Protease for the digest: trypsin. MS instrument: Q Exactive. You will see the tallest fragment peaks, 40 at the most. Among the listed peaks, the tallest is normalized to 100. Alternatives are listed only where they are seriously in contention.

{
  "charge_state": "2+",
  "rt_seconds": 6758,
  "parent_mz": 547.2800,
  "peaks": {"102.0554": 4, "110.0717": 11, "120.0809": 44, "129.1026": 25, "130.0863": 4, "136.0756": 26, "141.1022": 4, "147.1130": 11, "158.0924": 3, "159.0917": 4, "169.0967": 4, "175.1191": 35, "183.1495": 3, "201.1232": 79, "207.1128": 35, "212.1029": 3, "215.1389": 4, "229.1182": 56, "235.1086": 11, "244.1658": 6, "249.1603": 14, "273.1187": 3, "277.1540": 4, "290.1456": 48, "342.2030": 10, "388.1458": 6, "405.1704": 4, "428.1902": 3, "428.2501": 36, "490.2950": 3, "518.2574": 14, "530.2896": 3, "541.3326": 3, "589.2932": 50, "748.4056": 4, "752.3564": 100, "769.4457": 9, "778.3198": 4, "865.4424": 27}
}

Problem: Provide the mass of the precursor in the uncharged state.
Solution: Using (m/z − 1.00728) × 2, the mass is 1092.545 Da.

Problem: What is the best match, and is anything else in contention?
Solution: DLIYALDDR - 0.99

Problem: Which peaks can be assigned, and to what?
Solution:
y1 175.1191
y2 290.1456
y3 405.1704
y4 518.2574
y5 589.2932
y6 752.3564
y7 865.4424
b2 229.1182
b3 342.2030
y1-NH3 158.0924
y2-NH3 273.1187
y3-NH3 388.1458
a2 201.1232
internal YA-CO 207.1128
internal YA 235.1086
internal IY-CO 249.1603
internal IY 277.1540
immonium Y 136.0756

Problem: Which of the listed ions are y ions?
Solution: y1, y2, y3, y4, y5, y6 and y7.

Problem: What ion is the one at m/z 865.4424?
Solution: The peak at m/z 865.4424 is the ion y7, which here means the last 7 residues (IYALDDR), charge 1+.

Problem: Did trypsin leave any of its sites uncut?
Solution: Zero missed sites.